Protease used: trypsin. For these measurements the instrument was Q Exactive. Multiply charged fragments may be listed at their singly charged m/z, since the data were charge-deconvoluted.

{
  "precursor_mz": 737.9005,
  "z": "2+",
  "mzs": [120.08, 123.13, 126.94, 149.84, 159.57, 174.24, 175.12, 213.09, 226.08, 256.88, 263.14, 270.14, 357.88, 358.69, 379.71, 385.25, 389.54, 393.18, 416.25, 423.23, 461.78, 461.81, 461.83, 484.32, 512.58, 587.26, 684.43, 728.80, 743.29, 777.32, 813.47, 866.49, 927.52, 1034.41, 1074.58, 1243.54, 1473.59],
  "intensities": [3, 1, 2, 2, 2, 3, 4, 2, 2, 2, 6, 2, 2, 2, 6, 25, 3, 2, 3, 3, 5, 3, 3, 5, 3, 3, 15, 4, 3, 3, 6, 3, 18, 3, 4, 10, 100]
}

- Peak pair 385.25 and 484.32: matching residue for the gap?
  gap=99.07; residue=valine (V); residue mass=99.07

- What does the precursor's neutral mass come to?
  From (m/z − 1.00728) × 2 we get 1473.786 Da.

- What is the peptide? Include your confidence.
  * LGETFNETVVPLR [near certain]

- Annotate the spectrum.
  120.08 imm. F
175.12 y1
385.25 y3
484.32 y4
684.43 y6
813.47 y7
927.52 y8
1074.58 y9